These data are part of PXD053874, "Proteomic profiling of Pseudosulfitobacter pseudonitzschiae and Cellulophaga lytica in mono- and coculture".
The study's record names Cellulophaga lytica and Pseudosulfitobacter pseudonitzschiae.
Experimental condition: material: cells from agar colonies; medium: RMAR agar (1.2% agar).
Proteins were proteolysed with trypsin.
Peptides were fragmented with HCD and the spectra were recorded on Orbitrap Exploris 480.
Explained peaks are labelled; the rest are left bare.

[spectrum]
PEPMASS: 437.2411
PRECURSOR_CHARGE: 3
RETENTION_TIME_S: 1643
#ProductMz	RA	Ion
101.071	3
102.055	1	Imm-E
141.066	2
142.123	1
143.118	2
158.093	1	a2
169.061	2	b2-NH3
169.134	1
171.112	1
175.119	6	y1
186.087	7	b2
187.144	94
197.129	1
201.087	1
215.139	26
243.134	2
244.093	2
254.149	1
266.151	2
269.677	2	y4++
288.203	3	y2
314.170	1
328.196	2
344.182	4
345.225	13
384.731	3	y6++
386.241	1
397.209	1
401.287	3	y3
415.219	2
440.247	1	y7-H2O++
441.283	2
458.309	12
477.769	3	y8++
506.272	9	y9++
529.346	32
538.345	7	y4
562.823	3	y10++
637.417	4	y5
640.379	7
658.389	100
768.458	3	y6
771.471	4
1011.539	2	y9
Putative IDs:
1. ANLGGEMVHIIR (0.99)
Modified residues: none
Chemical formula: C56H96N18O16S
Calculated mass: 1308.6972 Da
Cleavages seen: 9 of 11
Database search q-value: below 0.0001
Protein match: Transcription termination/antitermination protein NusG (nusG, F0RA35)
Location: 73-84
Measured neutral mass: 1308.701 Da
Probably co-isolated: TLEALGLR [z=2] - b2 215.139, b3 344.182, y3 345.225, b4 415.219, y4 458.309, y5 529.346, y6 658.389, y7 771.471